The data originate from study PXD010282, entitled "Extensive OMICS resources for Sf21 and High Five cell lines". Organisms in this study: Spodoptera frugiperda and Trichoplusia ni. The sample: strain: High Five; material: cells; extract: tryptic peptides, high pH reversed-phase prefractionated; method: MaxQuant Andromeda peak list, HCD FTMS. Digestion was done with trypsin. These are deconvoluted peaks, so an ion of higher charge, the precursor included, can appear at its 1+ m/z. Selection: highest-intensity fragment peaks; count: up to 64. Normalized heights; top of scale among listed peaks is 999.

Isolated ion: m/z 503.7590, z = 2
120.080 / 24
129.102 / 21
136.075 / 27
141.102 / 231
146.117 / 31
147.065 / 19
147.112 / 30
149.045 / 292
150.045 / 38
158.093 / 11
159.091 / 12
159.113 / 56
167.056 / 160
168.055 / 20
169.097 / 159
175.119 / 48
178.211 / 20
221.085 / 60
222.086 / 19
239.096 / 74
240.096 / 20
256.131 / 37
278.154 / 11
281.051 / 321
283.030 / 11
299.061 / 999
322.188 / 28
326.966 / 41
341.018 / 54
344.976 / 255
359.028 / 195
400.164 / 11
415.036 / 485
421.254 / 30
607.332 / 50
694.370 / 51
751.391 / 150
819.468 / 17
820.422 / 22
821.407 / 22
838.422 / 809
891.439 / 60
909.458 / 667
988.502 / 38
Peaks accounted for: {"175.119": "y1 +R", "322.188": "y2 +F", "421.254": "y3 +V", "607.332": "y4 +W", "694.370": "y5 +S", "751.391": "y6 +G", "838.422": "y7 +S", "909.458": "y8 +A", "169.097": "b2 +PA", "256.131": "b3 +S", "158.093": "y1-NH3", "891.439": "y8-H2O", "141.102": "a2", "120.080": "imm(F)", "159.091": "imm(W)"}
Call: PASGSWVFR
P(correct): 0.99
Formula: C47H67N13O12 | Calculated monoisotopic mass: 1005.5032 Da | Error: +0.2 ppm | Intensity explained: 41% | Bond coverage: 8 of 8 | From protein: Nuclear pore complex protein Nup98-Nup96 (LOC113508908, A0A7E5X573) | Location: 955-963 | Observed mass: 1005.503 Da | Order taken from the database: none